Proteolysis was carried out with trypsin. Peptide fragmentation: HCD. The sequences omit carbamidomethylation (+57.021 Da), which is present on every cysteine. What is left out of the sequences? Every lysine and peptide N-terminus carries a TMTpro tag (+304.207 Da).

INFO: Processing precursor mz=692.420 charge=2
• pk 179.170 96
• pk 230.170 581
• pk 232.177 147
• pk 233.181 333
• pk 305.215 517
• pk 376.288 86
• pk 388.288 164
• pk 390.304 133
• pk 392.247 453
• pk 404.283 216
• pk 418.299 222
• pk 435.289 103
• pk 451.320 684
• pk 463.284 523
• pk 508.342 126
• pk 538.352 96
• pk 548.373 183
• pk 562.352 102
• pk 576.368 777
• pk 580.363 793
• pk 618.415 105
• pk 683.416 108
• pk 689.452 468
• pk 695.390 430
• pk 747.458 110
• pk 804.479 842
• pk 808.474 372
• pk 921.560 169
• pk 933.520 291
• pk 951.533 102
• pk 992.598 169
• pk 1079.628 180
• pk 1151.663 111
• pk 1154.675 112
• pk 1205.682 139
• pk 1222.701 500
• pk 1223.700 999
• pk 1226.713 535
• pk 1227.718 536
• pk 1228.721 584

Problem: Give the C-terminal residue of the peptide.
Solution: K, lysine.

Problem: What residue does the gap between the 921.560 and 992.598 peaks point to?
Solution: The peaks are 71.038 apart, matching alanine (A) with residue mass 71.037.

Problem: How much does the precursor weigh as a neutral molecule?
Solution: The expression (m/z − 1.00728) × 2 evaluates to 1382.825 Da.

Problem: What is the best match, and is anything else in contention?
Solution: SALLDEK
P(correct): 0.99
Next best: none

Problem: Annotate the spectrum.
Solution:
451.32 → y1
580.36 → y2
695.39 → y3
808.47 → y4
921.56 → y5
992.60 → y6
392.25 → b1
463.28 → b2
576.37 → b3
689.45 → b4
804.48 → b5
933.52 → b6
562.35 → y2-H2O
435.29 → a2
548.37 → a3
683.42 → precursor-H2O++
305.22 → tag ion